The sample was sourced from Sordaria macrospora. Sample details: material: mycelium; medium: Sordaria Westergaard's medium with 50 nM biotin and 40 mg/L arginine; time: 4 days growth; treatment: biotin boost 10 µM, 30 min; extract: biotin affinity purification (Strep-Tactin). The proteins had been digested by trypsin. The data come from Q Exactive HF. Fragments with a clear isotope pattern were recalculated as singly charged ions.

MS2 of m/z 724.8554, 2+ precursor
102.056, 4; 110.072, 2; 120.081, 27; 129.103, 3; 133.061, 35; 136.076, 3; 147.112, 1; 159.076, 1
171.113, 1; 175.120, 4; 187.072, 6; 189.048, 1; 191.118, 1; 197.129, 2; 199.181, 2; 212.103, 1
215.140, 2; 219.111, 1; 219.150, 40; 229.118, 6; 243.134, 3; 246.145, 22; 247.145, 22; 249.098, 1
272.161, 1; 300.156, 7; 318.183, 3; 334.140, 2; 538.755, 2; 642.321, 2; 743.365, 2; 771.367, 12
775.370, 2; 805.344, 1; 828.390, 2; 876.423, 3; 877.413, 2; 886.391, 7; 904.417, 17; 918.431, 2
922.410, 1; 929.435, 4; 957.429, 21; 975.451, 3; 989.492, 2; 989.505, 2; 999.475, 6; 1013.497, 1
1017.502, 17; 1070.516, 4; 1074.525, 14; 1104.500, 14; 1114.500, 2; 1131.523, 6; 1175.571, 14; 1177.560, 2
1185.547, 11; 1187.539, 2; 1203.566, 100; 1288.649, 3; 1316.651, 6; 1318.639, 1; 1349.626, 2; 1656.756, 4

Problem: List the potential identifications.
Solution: VFADGREELGEIN (confidence 0.99)

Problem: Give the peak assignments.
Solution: 1203.566 is b11 | 219.150 is a2 | 133.061 is y1 | 120.081 is imm F | 247.145 is b2 | 246.145 is y2 | 904.417 is b8 | 1017.502 is b9 | 1074.525 is b10 | 1175.571 is a11 | 1185.547 is b11-H2O | 300.156 is internal ELG | 229.118 is y2-NH3 | 187.072 is internal AD | 1131.523 is y10 | 1316.651 is b12 | 102.056 is imm E | 318.183 is b3 | 1288.649 is a12 | 243.134 is internal EL | 876.423 is a8 | 215.140 is internal EL-CO | 775.370 is b7 | 989.505 is a9 | 334.140 is internal FAD | 1349.626 is y12 | 1114.500 is y10-NH3 | 171.113 is internal LG | 219.111 is internal FA | 191.118 is internal FA-CO | 159.076 is internal AD-CO

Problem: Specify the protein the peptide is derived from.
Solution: Scytalone dehydratase-like domain-containing protein (SMACR_02101, A0A8S8ZLP5), residues 162 to 174.